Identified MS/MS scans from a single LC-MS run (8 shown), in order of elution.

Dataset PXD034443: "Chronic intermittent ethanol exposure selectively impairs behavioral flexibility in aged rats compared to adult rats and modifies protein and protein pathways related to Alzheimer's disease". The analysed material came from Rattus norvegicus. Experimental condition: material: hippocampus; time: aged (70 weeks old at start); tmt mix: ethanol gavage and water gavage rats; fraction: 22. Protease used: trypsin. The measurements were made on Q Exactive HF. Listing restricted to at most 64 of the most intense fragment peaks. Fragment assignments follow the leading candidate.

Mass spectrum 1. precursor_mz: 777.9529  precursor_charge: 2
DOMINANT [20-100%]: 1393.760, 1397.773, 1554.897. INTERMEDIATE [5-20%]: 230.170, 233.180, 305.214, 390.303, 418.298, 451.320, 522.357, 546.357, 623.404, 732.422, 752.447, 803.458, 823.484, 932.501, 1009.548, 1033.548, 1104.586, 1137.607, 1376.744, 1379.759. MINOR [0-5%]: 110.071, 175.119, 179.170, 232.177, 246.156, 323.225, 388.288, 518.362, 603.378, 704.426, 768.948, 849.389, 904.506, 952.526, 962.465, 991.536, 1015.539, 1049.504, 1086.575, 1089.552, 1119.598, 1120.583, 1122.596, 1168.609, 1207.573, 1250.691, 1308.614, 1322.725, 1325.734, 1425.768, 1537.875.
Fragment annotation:
whole tag: 305.214
a1+: 390.303
b1+: 418.298
y1+: 451.320
a2+: 518.362
y2+: 522.357
b2+: 546.357
b3+: 603.378
y3+: 623.404
a4+: 704.426
b4+: 732.422
y4+: 752.447
prec-H2O++: 768.948
b5+: 803.458
y5+: 823.484
a6+: 904.506
b6+: 932.501
y6+: 952.526
y7-H2O+: 991.536
y7+: 1009.548
b7-H2O+: 1015.539
b7+: 1033.548
b8-H2O+: 1086.575
b8+: 1104.586
y8-H2O+: 1119.598
y8-NH3+: 1120.583
y8+: 1137.607
prec+: 1554.897
Putative peptide: [TMTpro]-LQGEAETAK[TMTpro]
How sure: firm, 99%
Chemical formula: C55[13C]14H117N13[15N]4O22 | Monoisotopic mass: 1553.8910 Da | Source protein: Sterile alpha motif domain containing 12 (Samd12, A0ABK0LW70)

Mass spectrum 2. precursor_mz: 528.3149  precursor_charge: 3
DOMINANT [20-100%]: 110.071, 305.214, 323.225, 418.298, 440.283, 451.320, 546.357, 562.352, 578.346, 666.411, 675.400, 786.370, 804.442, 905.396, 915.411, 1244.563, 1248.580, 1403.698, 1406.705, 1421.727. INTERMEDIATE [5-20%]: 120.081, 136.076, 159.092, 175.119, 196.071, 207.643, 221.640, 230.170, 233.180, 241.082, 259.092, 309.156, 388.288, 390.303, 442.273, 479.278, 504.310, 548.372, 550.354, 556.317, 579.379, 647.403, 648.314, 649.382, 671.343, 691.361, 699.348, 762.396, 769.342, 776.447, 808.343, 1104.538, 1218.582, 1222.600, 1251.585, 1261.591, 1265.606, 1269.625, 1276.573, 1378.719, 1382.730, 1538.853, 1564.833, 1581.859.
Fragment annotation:
whole tag: 305.214
a1+: 390.303
b1+: 418.298
y1+: 451.320
b2+: 546.357
y2-NH3+: 562.352
y2+: 579.379
a3+: 647.403
y3-NH3+: 649.382
y3+: 666.411
b3+: 675.400
a4+: 776.447
b4+: 804.442
Putative peptide: [TMTpro]-IQEEISQK[TMTpro]
How sure: firm, 99%
Chemical formula: C57[13C]14H121N13[15N]4O22 | Monoisotopic mass: 1581.9223 Da | Source protein: Palmdelphin (Palmd, Q4KM62)

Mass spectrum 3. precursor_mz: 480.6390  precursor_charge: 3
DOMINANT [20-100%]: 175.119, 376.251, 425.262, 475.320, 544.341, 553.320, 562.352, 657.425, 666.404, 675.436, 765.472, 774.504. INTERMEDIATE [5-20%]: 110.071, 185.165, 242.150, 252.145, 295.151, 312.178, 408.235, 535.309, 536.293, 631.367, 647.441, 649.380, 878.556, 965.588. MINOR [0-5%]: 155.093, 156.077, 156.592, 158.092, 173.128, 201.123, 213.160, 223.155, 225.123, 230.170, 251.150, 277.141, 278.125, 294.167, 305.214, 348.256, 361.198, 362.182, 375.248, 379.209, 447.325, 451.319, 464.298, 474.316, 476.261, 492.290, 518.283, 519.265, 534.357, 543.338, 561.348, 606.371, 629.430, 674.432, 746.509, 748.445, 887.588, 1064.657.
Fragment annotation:
H immonium: 110.071
y2++: 156.592
y1-NH3+: 158.092
int. SL-CO: 173.128
y1+: 175.119
int. LV-CO: 185.165
int. SL: 201.123
int. LV: 213.160
int. LH-CO: 223.155
int. LQ: 242.150
int. LH: 251.150
y2-H2O+: 294.167
y2-NH3+: 295.151
whole tag: 305.214
y2+: 312.178
a1+: 348.256
b1+: 376.251
int. QLH: 379.209
y3-NH3+: 408.235
y3+: 425.262
a2+: 447.325
b2+: 475.320
int. LQLH: 492.290
a3+: 534.357
y4-H2O+: 535.309
y4-NH3+: 536.293
b3-H2O+: 544.341
y4+: 553.320
b3+: 562.352
a4+: 647.441
y5-NH3+: 649.380
b4-H2O+: 657.425
y5+: 666.404
b4+: 675.436
a5+: 746.509
y6-NH3+: 748.445
y6+: 765.472
b5+: 774.504
y7+: 878.556
b6+: 887.588
y8+: 965.588
y9+: 1064.657
Putative peptide: [TMTpro]-AVSLVLQLHR
How sure: firm, 99%
Chemical formula: C59[13C]7H115N17[15N]2O16 | Monoisotopic mass: 1438.8945 Da | Source protein: Acyl-CoA-binding domain-containing protein 6 (Acbd6, Q5RJK8)

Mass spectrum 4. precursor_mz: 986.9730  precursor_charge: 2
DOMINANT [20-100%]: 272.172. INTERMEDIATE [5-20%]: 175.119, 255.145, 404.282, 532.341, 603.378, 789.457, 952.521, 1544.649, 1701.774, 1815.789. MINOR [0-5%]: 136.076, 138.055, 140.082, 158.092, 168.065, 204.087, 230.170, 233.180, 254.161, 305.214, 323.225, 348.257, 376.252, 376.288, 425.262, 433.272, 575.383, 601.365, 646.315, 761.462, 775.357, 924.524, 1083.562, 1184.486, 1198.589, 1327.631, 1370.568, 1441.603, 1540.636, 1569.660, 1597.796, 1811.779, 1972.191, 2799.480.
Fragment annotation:
Y immonium: 136.076
y1-NH3+: 158.092
y1+: 175.119
y2-H2O+: 254.161
y2-NH3+: 255.145
y2+: 272.172
whole tag: 305.214
a1+: 376.288
b1+: 404.282
b2+: 532.341
a3+: 575.383
b3+: 603.378
y6+: 646.315
a4+: 761.462
y7+: 775.357
b4+: 789.457
a5+: 924.524
b5+: 952.521
b6+: 1083.562
y10+: 1184.486
b7+: 1198.589
b8+: 1327.631
y11+: 1370.568
y12+: 1441.603
y13+: 1569.660
b12+: 1701.774
Putative peptide: [TMTpro]-VQAWYMDESTADPR
How sure: firm, 99%
Chemical formula: C80[13C]7H130N20[15N]2O28S | Monoisotopic mass: 1971.9321 Da | Source protein: Acireductone dioxygenase (Adi1, Q562C9)

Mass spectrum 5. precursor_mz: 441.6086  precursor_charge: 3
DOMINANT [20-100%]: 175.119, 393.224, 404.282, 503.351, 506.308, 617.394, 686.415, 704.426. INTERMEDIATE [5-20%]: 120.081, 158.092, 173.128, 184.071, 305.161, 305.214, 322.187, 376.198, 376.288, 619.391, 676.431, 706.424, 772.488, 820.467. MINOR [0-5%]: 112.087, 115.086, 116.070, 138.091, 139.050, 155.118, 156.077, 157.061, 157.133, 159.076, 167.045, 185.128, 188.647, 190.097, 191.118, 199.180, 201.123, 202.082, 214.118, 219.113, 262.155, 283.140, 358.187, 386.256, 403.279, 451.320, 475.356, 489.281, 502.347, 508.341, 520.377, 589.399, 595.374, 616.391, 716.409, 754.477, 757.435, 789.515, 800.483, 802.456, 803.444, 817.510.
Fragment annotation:
R-NH3 immonium: 112.087
F immonium: 120.081
int. LA-CO: 157.133
y1-NH3+: 158.092
int. SI-CO: 173.128
y1+: 175.119
int. NS-H2O: 184.071
int. LA: 185.128
int. AF-CO: 191.118
int. SI: 201.123
int. NS: 202.082
int. VN: 214.118
int. AF: 219.113
y2-NH3+: 305.161
whole tag: 305.214
y2+: 322.187
y3-NH3+: 376.198
a1+: 376.288
y3+: 393.224
b1+: 404.282
a2+: 475.356
y4-NH3+: 489.281
b2+: 503.351
y4+: 506.308
a3+: 589.399
b3+: 617.394
y5+: 619.391
a4+: 676.431
b4-H2O+: 686.415
b4+: 704.426
y6+: 706.424
a5+: 789.515
b5-NH3+: 800.483
y7-H2O+: 802.456
y7-NH3+: 803.444
b5+: 817.510
y7+: 820.467
Putative peptide: [TMTpro]-VVNSILAFR
How sure: firm, 99%
Chemical formula: C55[13C]7H104N14[15N]2O15 | Monoisotopic mass: 1321.8043 Da

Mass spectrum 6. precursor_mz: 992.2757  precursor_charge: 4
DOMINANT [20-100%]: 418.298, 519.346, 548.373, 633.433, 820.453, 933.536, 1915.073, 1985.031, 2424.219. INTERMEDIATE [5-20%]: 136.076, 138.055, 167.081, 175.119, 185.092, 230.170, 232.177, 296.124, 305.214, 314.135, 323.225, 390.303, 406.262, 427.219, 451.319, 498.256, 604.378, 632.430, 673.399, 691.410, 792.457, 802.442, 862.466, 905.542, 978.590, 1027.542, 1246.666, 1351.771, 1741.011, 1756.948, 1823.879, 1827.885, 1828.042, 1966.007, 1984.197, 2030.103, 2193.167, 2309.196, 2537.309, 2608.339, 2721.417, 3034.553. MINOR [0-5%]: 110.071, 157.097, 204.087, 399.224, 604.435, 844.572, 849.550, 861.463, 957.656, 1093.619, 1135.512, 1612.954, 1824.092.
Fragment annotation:
Y immonium: 136.076
int. PS-CO: 157.097
int. PS-H2O: 167.081
y1+: 175.119
int. PS: 185.092
int. PSE-H2O: 296.124
whole tag: 305.214
int. PSE: 314.135
a1+: 390.303
b1+: 418.298
int. SEIP: 427.219
int. PSEIA: 498.256
b2+: 604.378
b3-H2O+: 673.399
b3+: 691.410
a4+: 792.457
b4-H2O+: 802.442
b4+: 820.453
y4+: 849.550
a5+: 905.542
b5+: 933.536
y5+: 978.590
y6+: 1093.619
b8+: 1246.666
y8+: 1612.954
y10+: 1741.011
y11+: 1828.042
y12+: 1915.073
y13+: 2030.103
y14+: 2193.167
Putative peptide: [TMTpro]-LWSEIPSEIAIDDYDSSGASK[TMTpro]DEIK[TMTpro]ER
How sure: firm, 99%
Chemical formula: C156[13C]21H280N36[15N]6O59 | Monoisotopic mass: 3965.0727 Da | Source protein: Inositol 1,4,5-trisphosphate-gated calcium channel ITPR1 (Itpr1, P29994)

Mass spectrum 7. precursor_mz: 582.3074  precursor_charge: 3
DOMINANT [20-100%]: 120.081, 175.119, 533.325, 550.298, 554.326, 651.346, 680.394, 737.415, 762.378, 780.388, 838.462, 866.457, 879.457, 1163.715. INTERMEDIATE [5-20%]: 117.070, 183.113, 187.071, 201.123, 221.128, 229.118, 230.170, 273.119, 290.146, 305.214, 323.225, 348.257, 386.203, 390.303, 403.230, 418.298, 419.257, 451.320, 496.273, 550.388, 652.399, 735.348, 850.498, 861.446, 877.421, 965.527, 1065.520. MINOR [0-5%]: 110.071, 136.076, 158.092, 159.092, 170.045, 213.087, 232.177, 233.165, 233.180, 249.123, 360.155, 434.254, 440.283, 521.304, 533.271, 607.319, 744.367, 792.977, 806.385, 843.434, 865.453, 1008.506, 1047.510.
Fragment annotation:
F immonium: 120.081
y1-NH3+: 158.092
y1+: 175.119
int. GE: 187.071
int. EV-CO: 201.123
int. TF-CO: 221.128
int. EV: 229.118
int. TF: 249.123
y2-NH3+: 273.119
y2+: 290.146
whole tag: 305.214
y3-NH3+: 386.203
a1+: 390.303
y3+: 403.230
b1+: 418.298
b2+: 533.325
y4+: 550.298
y5+: 651.346
a3+: 652.399
b3+: 680.394
b4+: 737.415
y6-H2O+: 762.378
y6+: 780.388
a5+: 838.462
y7-H2O+: 861.446
b5+: 866.457
y7+: 879.457
b6+: 965.527
y8+: 1008.506
y9-H2O+: 1047.510
y9+: 1065.520
Putative peptide: [TMTpro]-LDFGEVETFLDR
How sure: firm, 99%
Chemical formula: C73[13C]7H122N16[15N]2O25 | Monoisotopic mass: 1743.9004 Da

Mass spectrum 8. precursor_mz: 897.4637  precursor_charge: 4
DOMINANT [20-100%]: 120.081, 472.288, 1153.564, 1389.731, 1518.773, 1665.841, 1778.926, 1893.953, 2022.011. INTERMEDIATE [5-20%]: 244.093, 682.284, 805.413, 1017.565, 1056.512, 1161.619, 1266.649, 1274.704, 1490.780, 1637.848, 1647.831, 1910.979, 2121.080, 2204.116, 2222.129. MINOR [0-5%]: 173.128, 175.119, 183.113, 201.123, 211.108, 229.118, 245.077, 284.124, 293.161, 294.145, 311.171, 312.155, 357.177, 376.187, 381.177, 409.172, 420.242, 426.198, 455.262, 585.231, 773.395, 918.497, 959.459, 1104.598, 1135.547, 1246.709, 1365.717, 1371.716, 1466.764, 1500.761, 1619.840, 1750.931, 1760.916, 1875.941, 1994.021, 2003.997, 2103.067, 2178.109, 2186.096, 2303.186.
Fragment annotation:
F immonium: 120.081
int. VT-CO: 173.128
y1+: 175.119
int. VT-H2O: 183.113
int. VT: 201.123
int. DL: 229.118
int. DQ: 244.093
int. DE: 245.077
int. PGE: 284.124
int. LDQ: 357.177
int. FLD: 376.187
int. PPGE: 381.177
b1+: 420.242
y4-NH3+: 455.262
y4+: 472.288
int. PGEWD: 585.231
int. PPGEWD: 682.284
y6+: 773.395
b4+: 805.413
b5+: 918.497
y8+: 959.459
b6+: 1017.565
y9+: 1056.512
b7+: 1104.598
y10-H2O+: 1135.547
y10+: 1153.564
b8+: 1161.619
a9+: 1246.709
y11+: 1266.649
b9+: 1274.704
y12+: 1365.717
b10-H2O+: 1371.716
b10+: 1389.731
y13+: 1466.764
a11+: 1490.780
b24++: 1500.761
b11+: 1518.773
a12+: 1637.848
b12-H2O+: 1647.831
b12+: 1665.841
a13+: 1750.931
b13-H2O+: 1760.916
b13+: 1778.926
b14-H2O+: 1875.941
b14+: 1893.953
a15+: 1994.021
b15-H2O+: 2003.997
b15+: 2022.011
b16-H2O+: 2103.067
b16+: 2121.080
b17-H2O+: 2204.116
b17+: 2222.129
b18-H2O+: 2303.186
Putative peptide: [TMTpro]-DRNDLVSGIDEFLDQVTVLPPGEWDPSIR
How sure: firm, 99%
Chemical formula: C153[13C]7H249N39[15N]2O52 | Monoisotopic mass: 3585.8276 Da | Source protein: Sodium-driven chloride bicarbonate exchanger (Slc4a10, Q80ZA5)